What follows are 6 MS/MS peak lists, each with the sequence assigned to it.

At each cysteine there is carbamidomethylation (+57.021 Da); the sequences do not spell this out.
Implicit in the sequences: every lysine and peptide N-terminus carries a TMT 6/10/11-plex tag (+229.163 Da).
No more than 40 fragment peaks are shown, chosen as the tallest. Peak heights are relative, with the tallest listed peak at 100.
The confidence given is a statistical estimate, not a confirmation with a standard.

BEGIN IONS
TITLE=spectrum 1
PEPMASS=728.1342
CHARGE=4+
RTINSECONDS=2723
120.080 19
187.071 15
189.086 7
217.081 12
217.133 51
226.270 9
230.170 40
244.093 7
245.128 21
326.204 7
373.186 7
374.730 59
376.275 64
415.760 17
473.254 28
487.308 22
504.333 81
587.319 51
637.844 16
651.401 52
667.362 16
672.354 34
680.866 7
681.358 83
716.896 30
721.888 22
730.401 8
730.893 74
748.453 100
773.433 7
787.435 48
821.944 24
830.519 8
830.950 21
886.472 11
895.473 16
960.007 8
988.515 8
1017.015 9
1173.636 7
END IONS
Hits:
1) QDKPMDTSVLSEEGGEPFQK [99%]
Matched peaks:
ion	m/z
y1	376.275
y2	504.333
y3	651.401
y3 2+	326.204
y4	748.453
y4 2+	374.730
b2	473.254
b3	830.519
b3 2+	415.760
b6	1173.636
b6 2+	587.319
b7 2+	637.844
b8 2+	681.358
b9 2+	730.893
b10 2+	787.435
b11 2+	830.950
b12 2+	895.473
b15 2+	1017.015
y2-NH3	487.308
b8-H2O 2+	672.354
b9-H2O 2+	721.888
b11-H2O 2+	821.944
b12-H2O 2+	886.472
int(EG)	187.071
int(TS)	189.086
int(DT)	217.081
int(PF-CO)	217.133
int(EGG)	244.093
int(PF)	245.128
int(PFQ)	373.186
imm F	120.080
tag ion	230.170

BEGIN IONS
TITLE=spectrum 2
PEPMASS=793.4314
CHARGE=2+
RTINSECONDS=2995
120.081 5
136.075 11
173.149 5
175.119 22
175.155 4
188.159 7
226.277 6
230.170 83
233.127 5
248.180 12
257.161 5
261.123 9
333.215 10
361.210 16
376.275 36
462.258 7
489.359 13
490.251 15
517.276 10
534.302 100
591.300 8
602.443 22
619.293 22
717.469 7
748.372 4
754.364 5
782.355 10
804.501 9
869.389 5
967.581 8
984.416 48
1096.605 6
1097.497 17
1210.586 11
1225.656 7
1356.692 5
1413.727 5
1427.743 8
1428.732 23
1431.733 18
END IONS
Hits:
1) MEEYSDLLK [99%]
Matched peaks:
ion	m/z
y1	376.275
y2	489.359
y3	602.443
y4	717.469
y5	804.501
y7	1096.605
y8	1225.656
b1	361.210
b2	490.251
b3	619.293
b4	782.355
b5	869.389
b6	984.416
b7	1097.497
b8	1210.586
a1	333.215
a2	462.258
a3	591.300
a4	754.364
imm Y	136.075
tag ion	230.170

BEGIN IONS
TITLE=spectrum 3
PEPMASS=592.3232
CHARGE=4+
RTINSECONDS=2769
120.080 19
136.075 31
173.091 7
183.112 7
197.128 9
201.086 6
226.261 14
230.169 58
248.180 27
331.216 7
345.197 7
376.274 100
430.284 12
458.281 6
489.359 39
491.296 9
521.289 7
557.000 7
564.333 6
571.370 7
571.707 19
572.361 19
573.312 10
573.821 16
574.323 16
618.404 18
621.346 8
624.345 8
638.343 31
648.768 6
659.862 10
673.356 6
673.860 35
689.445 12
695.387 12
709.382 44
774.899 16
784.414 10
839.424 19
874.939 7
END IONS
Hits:
1) DIDSEKEAAMEAEIK [99%]
Matched peaks:
ion	m/z
y1	376.274
y2	489.359
y3	618.404
y4	689.445
b1	345.197
b2	458.281
b3	573.312
b6 2+	573.821
b7 2+	638.343
b8 2+	673.860
b9 2+	709.382
b10 2+	774.899
b11 2+	839.424
b12 2+	874.939
a2	430.284
int(EA-CO)	173.091
int(EA)	201.086
tag ion	230.169
b6 2+ isotope	574.323

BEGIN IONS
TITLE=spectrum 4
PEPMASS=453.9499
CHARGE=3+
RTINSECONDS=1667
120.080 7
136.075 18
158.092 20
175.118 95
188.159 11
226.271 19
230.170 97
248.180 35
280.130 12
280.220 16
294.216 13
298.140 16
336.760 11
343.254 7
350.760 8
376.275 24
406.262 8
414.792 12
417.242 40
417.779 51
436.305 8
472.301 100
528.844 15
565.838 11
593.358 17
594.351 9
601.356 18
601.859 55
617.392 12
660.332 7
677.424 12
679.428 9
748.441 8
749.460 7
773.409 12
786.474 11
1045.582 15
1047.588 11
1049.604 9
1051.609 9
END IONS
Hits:
1) KIQDLER [98%]
Matched peaks:
ion	m/z
y1	175.118
y3	417.242
y5	660.332
y6	773.409
b1 2+	294.216
b2 2+	350.760
b3 2+	414.792
b4 2+	472.301
b5 2+	528.844
b6 2+	593.358
y1-NH3	158.092
tag ion	230.170

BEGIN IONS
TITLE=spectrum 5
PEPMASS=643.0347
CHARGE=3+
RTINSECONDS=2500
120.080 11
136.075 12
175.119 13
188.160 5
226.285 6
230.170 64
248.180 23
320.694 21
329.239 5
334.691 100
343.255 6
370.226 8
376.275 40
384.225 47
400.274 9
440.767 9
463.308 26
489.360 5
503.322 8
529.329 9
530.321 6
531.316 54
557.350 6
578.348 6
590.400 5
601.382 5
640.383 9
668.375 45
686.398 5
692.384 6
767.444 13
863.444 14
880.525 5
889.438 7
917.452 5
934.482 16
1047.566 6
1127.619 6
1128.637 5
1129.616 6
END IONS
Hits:
1) LGMHVIIAGNNDSK [99%]
Matched peaks:
ion	m/z
y1	376.275
y2	463.308
y4	692.384
y6	863.444
y7	934.482
y8	1047.566
b1	343.255
b2	400.274
b3	531.316
b4	668.375
b4 2+	334.691
b5	767.444
b5 2+	384.225
b6	880.525
b6 2+	440.767
y7-NH3	917.452
a3	503.322
a4	640.383
tag ion	230.170

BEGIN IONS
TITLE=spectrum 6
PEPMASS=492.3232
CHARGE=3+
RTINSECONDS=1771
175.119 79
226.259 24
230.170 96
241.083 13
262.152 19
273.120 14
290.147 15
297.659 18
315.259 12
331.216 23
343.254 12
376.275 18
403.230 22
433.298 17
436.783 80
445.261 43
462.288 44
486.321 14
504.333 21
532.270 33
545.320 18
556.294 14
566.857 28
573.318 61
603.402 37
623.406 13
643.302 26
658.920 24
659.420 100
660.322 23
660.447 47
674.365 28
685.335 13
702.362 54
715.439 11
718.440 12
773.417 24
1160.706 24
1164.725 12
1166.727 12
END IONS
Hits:
1) IKGDVAGK [99%]
Matched peaks:
ion	m/z
y1	376.275
y2	433.298
y3	504.333
y4	603.402
y7 2+	566.857
b1	343.254
b4 2+	436.783
b5 2+	486.321
a1	315.259
tag ion	230.170

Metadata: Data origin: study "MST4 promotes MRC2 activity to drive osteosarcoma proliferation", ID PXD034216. Sample organism: Homo sapiens. Conditions of this sample: strain: SaOS-2; material: osteosarcoma cells; tmt mix: MST4 overexpression and empty vector control, three replicates each. Enzyme used for proteolysis: trypsin. Mass spectrometer Orbitrap Fusion, fragmentation HCD.